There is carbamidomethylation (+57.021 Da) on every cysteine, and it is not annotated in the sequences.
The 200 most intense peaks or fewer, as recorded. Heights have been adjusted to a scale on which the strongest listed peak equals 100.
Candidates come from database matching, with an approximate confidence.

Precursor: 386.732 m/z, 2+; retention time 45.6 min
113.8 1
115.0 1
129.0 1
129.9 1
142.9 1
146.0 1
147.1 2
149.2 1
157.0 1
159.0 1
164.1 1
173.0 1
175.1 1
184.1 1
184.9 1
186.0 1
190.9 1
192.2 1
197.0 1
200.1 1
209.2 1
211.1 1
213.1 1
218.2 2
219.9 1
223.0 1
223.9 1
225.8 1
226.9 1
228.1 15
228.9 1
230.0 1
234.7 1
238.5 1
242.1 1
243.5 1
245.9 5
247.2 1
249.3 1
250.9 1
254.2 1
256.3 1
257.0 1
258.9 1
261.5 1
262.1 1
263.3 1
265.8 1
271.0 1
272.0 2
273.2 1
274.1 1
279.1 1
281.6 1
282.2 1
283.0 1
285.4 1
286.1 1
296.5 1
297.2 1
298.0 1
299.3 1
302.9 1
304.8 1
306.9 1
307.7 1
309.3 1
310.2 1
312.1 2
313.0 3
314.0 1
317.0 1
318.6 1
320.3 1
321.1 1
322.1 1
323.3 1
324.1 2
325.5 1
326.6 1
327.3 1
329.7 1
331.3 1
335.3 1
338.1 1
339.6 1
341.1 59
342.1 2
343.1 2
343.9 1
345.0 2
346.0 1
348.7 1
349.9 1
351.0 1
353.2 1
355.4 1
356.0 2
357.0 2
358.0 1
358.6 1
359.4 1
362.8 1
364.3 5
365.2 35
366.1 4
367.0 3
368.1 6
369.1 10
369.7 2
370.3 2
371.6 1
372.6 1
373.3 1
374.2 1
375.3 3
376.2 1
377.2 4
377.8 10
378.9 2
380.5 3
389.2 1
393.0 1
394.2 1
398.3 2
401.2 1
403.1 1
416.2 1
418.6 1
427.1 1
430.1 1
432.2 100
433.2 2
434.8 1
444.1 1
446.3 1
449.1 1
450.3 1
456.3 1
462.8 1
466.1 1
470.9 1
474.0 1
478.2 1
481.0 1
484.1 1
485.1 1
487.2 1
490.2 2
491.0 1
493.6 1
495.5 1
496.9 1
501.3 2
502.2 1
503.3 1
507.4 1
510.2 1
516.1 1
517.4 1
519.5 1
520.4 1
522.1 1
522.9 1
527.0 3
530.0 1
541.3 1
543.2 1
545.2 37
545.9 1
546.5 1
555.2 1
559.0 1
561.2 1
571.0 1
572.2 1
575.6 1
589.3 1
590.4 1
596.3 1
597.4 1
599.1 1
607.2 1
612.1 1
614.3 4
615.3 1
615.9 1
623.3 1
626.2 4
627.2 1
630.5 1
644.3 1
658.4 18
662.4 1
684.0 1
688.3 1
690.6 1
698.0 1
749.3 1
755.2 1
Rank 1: [Carbamyl]-AILGEVK
ID confidence: probable, 85%
Competing matches: other, unlikely, 15%
Elemental formula: C34H61N9O11
Taxon: Mus musculus
Observed mass: 771.449 Da
Order taken from the database: E5-V6
Ion assignments: y1 (147.1), b2 (228.1), b3 (341.1), y3 (375.3), y3 isotope (376.2), p-H2O++ (377.8), b4 (398.3), y4 (432.2), y4 isotope (433.2), y5 (545.2), b6 (626.2), b6 isotope (627.2), y6 (658.4)

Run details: Species sampled: Mus musculus. Recorded for this sample: run type: fraction series; material: testis; extract: phosphopeptides, SCX-IMAC enrichment; fraction: 3. Digestion of the proteins employed trypsin. Recorded with CID fragmentation (instrument: LTQ Orbitrap). Expect fragment mass errors of up to 0.5 m/z.